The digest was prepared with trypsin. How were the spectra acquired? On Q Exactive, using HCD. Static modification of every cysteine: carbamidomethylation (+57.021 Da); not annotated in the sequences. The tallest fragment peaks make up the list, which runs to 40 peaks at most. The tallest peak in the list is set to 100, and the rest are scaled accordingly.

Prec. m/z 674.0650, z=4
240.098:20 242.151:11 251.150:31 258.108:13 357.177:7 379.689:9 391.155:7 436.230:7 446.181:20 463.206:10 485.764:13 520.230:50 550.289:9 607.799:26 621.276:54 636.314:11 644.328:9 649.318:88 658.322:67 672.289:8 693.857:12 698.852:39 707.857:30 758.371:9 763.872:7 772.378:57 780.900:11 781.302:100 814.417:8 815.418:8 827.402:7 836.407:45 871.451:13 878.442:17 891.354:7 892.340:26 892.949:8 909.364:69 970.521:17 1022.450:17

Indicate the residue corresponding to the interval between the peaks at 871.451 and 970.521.
With a residue mass of 99.068, valine (V) matches the gap of 99.070.

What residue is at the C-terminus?
R, arginine.

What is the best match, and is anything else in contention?
* LHQQNHLVEDTVEQLQCTGCQR | probable, 90%

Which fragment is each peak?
{"EQ-18 internal": 240.098, "QL internal": 242.151, "b2": 251.150, "EQ internal": 258.108, "VEQ internal": 357.177, "b6^2": 379.689, "y6^2": 391.155, "b7^2": 436.230, "y3-17": 446.181, "y3": 463.206, "b8^2": 485.764, "y4": 520.230, "b9^2": 550.289, "b10^2": 607.799, "y5": 621.276, "b11-18^2": 649.318, "b11^2": 658.322, "b12-18^2": 698.852, "b12^2": 707.857, "b6": 758.371, "b13-17^2": 763.872, "b13^2": 772.378, "y6": 781.302, "b14-18^2": 827.402, "b14^2": 836.407, "b7": 871.451, "y7-18": 891.354, "y7-17": 892.340, "b15^2": 892.949, "y7": 909.364, "b8": 970.521, "y8": 1022.450}

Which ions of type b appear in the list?
b2, b6, b7, b8, b9, b10, b11, b12, b13, b14 and b15.

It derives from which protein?
Methionine--tRNA ligase, cytoplasmic (NEMVEDRAFT_v1g10320, A7SPM9), residues 116 to 137.